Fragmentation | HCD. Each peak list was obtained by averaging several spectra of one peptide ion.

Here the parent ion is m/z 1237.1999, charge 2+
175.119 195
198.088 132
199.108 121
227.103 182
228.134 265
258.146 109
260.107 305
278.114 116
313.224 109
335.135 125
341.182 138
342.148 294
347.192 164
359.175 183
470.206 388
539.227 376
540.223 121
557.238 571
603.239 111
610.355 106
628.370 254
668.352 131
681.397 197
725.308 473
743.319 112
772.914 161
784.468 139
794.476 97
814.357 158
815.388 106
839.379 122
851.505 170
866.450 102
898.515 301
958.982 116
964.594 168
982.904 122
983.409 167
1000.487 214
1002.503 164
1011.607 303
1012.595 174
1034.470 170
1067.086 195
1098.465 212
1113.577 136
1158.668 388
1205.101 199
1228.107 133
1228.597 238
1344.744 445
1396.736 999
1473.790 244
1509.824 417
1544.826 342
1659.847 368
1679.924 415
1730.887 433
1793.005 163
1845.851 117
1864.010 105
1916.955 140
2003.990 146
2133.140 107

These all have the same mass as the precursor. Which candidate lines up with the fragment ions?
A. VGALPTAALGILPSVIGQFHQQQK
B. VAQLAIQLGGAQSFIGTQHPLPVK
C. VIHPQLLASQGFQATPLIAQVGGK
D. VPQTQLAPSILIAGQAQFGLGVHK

A, sequence VGALPTAALGILPSVIGQFHQQQK.

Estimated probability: 99%
Peak labels: [(1396.736, "y12"), (1509.824, "y13"), (1679.924, "y15"), (228.134, "b3"), (1000.487, "y8"), (681.397, "b8"), (1067.086, "y20²⁺"), (851.505, "b10"), (964.594, "b11"), (1793.005, "y16"), (341.182, "int PTAA"), (1113.577, "y9"), (668.352, "y5"), (258.146, "y2-NH3"), (2133.140, "y20"), (610.355, "b7"), (815.388, "y6"), (1864.010, "y17"), (794.476, "b9")]